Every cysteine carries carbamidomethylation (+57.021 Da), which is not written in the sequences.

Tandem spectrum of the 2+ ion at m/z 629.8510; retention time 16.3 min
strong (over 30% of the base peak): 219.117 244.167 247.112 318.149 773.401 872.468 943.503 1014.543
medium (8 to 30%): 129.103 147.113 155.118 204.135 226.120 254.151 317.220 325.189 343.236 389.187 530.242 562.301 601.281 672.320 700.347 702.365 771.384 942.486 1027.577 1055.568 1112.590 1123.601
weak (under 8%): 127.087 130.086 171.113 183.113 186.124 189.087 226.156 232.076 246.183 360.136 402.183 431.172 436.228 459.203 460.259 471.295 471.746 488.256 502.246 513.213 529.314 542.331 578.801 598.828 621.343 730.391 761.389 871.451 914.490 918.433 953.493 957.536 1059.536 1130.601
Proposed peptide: STIARPNMALGK
Assignment confidence: very high
Modifications: none | Error: +0.9 ppm | Bonds covered: 7 of 11 | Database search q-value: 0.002 | From protein: Lysine-rich nucleolar protein 1 (KNOP1, Q1ED39) | Location: 395-406 | Protein's organism: Homo sapiens | Neutral mass: 1257.687 Da | Specificity: one end was not made by the enzyme | Order taken from the database: S1-T2, A4-R5, P6-M8
Fragment matches: y2 204.135, b10 1055.568, b9 942.486, y1 147.113, y1-H2O 129.103, b11 1112.590, a10 1027.577, y3 317.220, y1-NH3 130.086, y2-H2O 186.124, b8 871.451, b9²⁺ 471.746, y9 957.536, prec-NH3²⁺ 621.343, a9 914.490, b5 529.314, y7 730.391, b2 189.087, b8²⁺ 436.228

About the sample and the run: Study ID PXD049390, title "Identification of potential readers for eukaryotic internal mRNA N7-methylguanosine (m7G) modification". The sample was taken from Homo sapiens. Sample details: strain: HepG2; material: cell lysate; extract: biotinylated RNA probe streptavidin pull-down; fraction: gel band 05. Proteins were subjected to digestion with trypsin. The experiment used Orbitrap Fusion Lumos as its mass spectrometer.